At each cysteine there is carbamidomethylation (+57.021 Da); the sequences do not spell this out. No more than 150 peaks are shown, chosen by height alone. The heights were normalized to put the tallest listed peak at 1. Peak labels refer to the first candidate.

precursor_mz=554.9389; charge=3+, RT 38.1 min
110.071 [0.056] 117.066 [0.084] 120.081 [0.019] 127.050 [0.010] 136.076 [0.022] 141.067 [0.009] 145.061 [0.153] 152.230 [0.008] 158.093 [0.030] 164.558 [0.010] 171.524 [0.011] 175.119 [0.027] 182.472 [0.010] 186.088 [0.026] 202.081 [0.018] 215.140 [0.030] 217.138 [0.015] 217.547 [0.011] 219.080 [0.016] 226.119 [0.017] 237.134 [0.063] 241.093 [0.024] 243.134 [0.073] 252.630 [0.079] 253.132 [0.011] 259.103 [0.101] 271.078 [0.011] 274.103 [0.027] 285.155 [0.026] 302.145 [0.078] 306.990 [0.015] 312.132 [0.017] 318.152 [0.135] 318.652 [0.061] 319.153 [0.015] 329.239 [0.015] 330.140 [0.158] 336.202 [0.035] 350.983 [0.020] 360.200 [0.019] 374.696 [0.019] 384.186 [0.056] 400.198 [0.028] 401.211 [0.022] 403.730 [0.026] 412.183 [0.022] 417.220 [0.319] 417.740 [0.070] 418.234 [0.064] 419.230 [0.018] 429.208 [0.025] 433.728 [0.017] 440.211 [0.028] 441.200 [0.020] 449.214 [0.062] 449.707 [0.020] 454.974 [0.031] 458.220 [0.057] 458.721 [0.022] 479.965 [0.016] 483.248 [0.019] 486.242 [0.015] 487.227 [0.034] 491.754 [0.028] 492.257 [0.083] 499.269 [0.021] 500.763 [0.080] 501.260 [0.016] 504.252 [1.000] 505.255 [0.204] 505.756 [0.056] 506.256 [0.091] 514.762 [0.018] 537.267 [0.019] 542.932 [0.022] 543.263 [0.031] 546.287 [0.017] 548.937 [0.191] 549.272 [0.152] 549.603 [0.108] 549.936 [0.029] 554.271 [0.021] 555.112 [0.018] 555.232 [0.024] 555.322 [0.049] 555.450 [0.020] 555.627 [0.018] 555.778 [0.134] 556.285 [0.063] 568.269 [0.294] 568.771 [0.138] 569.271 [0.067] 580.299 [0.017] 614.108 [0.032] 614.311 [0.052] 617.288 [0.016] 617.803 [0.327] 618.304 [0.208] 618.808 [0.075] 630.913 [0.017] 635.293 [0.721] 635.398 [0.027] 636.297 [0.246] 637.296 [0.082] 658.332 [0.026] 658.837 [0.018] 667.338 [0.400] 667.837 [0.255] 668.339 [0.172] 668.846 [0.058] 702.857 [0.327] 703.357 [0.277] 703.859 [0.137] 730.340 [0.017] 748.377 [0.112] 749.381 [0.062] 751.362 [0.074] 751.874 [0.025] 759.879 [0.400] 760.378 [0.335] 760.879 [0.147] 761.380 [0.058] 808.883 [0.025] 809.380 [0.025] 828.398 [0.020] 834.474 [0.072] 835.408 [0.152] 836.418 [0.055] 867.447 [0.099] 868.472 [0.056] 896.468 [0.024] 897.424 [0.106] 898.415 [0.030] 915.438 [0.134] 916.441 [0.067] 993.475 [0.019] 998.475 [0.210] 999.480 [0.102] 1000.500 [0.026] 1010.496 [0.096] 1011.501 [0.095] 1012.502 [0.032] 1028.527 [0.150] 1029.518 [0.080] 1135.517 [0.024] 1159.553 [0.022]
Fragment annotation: 110.07 (immonium H); 117.07 (a2); 127.05 (b2-18); 136.08 (immonium Y); 145.06 (b2); 158.09 (y1-17); 175.12 (y1); 186.09 (int NA); 202.08 (int SN); 219.08 (int MS); 237.13 (int VH); 241.09 (b3-18); 252.63 (y5(2+)); 253.13 (y5(2+) isotope); 259.10 (b3); 285.16 (int NAV); 302.15 (a4); 312.13 (b4-18); 318.15 (y6(2+)); 318.65 (y6(2+) isotope); 319.15 (y6(2+) 2nd isotope); 330.14 (b4); 336.20 (int VVH); 360.20 (y3); 374.70 (y7(2+)); 400.20 (y4-17); 412.18 (b5-17); 417.22 (y4); 429.21 (b5); 449.21 (b9-18(2+)); 449.71 (b9-17(2+)); 458.22 (b9(2+)); 458.72 (b9(2+) isotope); 486.24 (y5-18); 487.23 (y5-17); 499.27 (int VVHY); 504.25 (y5); 505.26 (y5 isotope); 506.26 (y5 2nd isotope); 514.76 (b10(2+)); 548.94 (precursor-18(3+)); 549.27 (precursor-18(3+) isotope); 549.60 (precursor-18(3+) 2nd isotope); 549.94 (precursor-18(3+) 3rd isotope); 568.27 (y10(2+)); 568.77 (y10(2+) isotope); 569.27 (y10(2+) 2nd isotope); 617.29 (y6-18); 617.80 (y11(2+)); 618.30 (y11(2+) isotope); 618.81 (y11(2+) 2nd isotope); 635.29 (y6); 636.30 (y6 isotope); 637.30 (y6 2nd isotope); 658.33 (y12-18(2+)); 658.84 (y12-18(2+) isotope); 667.34 (y12(2+)); 667.84 (y12(2+) isotope); 668.34 (y12(2+) 2nd isotope); 668.85 (y12(2+) 3rd isotope); 702.86 (y13(2+)); 703.36 (y13(2+) isotope); 703.86 (y13(2+) 2nd isotope); 748.38 (y7); 749.38 (y7 isotope); 751.36 (y14-17(2+)); 759.88 (y14(2+)); 760.38 (y14(2+) isotope); 760.88 (y14(2+) 2nd isotope); 761.38 (y14(2+) 3rd isotope); 828.40 (b8); 835.41 (y8); 836.42 (y8 isotope); 897.42 (b9-18); 898.42 (b9-17); 915.44 (b9); 916.44 (b9 isotope); 998.48 (y9); 999.48 (y9 isotope); 1010.50 (b10-18); 1011.50 (b10-18 isotope); 1012.50 (b10-18 2nd isotope); 1028.53 (b10); 1159.55 (b11)
Potential peptides:
1. GSNAVVHYSIMSGNAR [99%]
Modified residues: none; Chemical formula: C69H111N23O23S; Precursor error: +0.3 ppm; Explained intensity: 83%; Source protein: Cadherin EGF LAG seven-pass G-type receptor 2 (CELSR2, Q9HCU4); Location: 429-444; Taxon: Homo sapiens; Precursor neutral mass: 1661.795 Da; Stretches of unproven order: G1-S2, N14-A15

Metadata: Organism of origin: Homo sapiens. Proteolytic enzyme: trypsin. Peptides were fragmented with HCD.